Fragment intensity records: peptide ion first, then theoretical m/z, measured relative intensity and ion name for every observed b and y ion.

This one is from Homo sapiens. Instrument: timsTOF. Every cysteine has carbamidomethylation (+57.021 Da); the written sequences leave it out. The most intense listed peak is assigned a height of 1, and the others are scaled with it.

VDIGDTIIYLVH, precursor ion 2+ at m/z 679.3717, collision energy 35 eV
215.103	0.141 b2
255.145	0.162 y2
328.187	0.137 b3
368.229	0.122 y3
385.208	0.236 b4
500.235	0.133 b5
531.293	1.000 y4
601.283	0.255 b6
644.377	0.560 y5
714.367	0.133 b7
757.461	0.343 y6
827.451	0.037 b8
858.508	0.257 y7
973.535	0.061 y8
990.514	0.042 b9
1030.557	0.804 y9
1103.598	0.029 b10
1143.641	0.068 y10
1258.668	0.078 y11

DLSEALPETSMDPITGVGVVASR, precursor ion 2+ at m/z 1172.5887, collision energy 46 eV
262.151	0.783 y2
316.150	0.465 b3
333.188	0.352 y3
432.257	0.683 y4
516.230	0.483 b5
588.346	0.270 y6
629.314	1.000 b6
687.415	0.135 y7
726.367	0.348 b7
744.436	0.209 y8
845.484	0.326 y9
855.409	0.439 b8
956.457	0.187 b9
1043.489	0.365 b10
1055.621	0.278 y11
1170.648	0.461 y12
1174.530	0.413 b11
1289.557	0.500 b12
1301.688	0.200 y13
1386.609	0.191 b13
1388.720	0.244 y14
1600.741	0.187 b15

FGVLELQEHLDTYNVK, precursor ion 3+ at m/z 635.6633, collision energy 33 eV
205.097	0.348 b2
304.166	0.273 b3
360.224	0.630 y3
495.256	0.449 y8²⁺
523.287	0.198 y4
527.272	0.507 b9²⁺
546.292	0.194 b5
559.777	0.357 y9²⁺
623.807	0.718 y10²⁺
624.335	0.256 y5
641.327	0.573 b11²⁺
659.376	0.485 b6
680.349	0.538 y11²⁺
739.362	0.573 y6
744.870	0.731 y12²⁺
787.435	0.220 b7
801.412	1.000 y13²⁺
850.946	0.449 y14²⁺
852.446	0.317 y7
879.457	0.643 y15²⁺
879.938	0.379 b15²⁺
916.477	0.167 b8
989.505	0.211 y8
1118.548	0.172 y9
1246.606	0.357 y10

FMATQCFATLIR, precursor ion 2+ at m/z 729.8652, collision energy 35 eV
279.116	0.752 b2
288.203	0.374 y2
350.153	0.330 b3
401.287	0.345 y3
451.201	0.219 b4
502.335	0.708 y4
573.372	0.578 y5
579.260	0.267 b5
720.440	0.417 y6
739.290	0.214 b6
880.471	1.000 y7
886.359	0.223 b7
1008.530	0.398 y8
1058.443	0.272 b9
1109.577	0.665 y9
1171.527	0.214 b10
1180.614	0.238 y10
1311.655	0.306 y11

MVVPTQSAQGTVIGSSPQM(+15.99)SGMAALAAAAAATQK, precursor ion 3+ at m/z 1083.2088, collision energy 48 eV
447.256	0.965 y4
589.330	0.832 y6
660.367	0.336 y7
802.442	0.389 y9
814.413	0.496 b8
852.924	0.672 y18²⁺
915.526	0.425 y10
942.471	0.301 b9
968.467	0.584 y21²⁺
986.563	1.000 y11

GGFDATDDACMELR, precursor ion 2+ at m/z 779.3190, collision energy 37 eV
262.119	0.662 b3
288.203	0.609 y2
377.146	0.219 b4
417.246	0.371 y3
448.183	0.530 b5
548.286	0.450 y4
549.230	0.848 b6
664.257	0.457 b7
708.317	0.834 y5
779.284	0.292 b8
779.354	0.656 y6
850.321	0.993 b9
894.381	0.960 y7
1009.408	1.000 y8
1010.352	0.470 b10
1110.455	0.722 y9
1141.392	0.311 b11
1181.493	0.464 y10
1270.435	0.179 b12
1296.520	0.523 y11

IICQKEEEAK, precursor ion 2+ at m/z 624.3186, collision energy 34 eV
347.193	0.660 y3
387.206	0.691 b3
476.235	1.000 y4
515.265	0.798 b4
605.278	0.915 y5
733.373	0.830 y6
772.402	0.521 b6
861.431	0.447 y7
901.445	0.372 b7
1021.462	0.755 y8
1030.487	0.724 b8
1101.525	0.776 b9
1134.546	0.670 y9

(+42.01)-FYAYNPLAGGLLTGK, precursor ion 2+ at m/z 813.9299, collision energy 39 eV
204.134	0.123 y2
305.182	0.331 y3
353.150	0.696 b2
418.266	0.144 y4
424.187	1.000 b3
531.350	0.333 y5
587.250	0.125 b4
588.372	0.229 y6
645.393	0.379 y7
701.293	0.120 b5
716.430	0.165 y8
798.346	0.139 b6
829.514	0.144 y9
911.430	0.200 b7
926.567	0.189 y10
982.467	0.261 b8
1039.488	0.157 b9
1040.610	0.219 y11
1203.673	0.112 y12
1274.710	0.109 y13
1322.678	0.235 b12

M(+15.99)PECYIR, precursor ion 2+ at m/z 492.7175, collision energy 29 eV
245.095	0.965 b2
288.203	0.800 y2
374.138	0.435 b3
451.266	0.478 y3
611.297	0.200 y4
697.232	0.356 b5
740.340	1.000 y5
837.392	0.982 y6

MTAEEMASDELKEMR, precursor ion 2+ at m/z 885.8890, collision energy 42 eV
306.159	1.000 y2
433.175	0.903 b4
435.202	0.485 y3
562.218	0.231 b5
563.297	0.903 y4
676.381	0.261 y5
693.258	0.410 b6
764.295	0.463 b7
805.424	0.463 y6
851.327	0.440 b8
920.451	0.597 y7
966.354	0.433 b9
1007.483	0.843 y8
1078.520	0.440 y9
1208.481	0.784 b11
1209.560	0.276 y10
1338.603	0.657 y11
1467.645	0.358 y12

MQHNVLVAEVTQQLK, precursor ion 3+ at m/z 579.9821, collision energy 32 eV
305.642	0.337 b5²⁺
362.184	0.332 b6²⁺
388.255	0.231 y3
397.165	0.261 b3
411.718	0.387 b7²⁺
447.237	0.236 b8²⁺
511.208	0.327 b4
516.314	0.540 y4
610.277	0.467 b5
617.362	0.425 y5
716.430	0.198 y6
723.361	1.000 b6
803.949	0.269 y14²⁺
822.429	0.593 b7
845.473	0.425 y7
893.466	0.399 b8
916.510	0.457 y8
1015.578	0.126 y9
1022.509	0.098 b9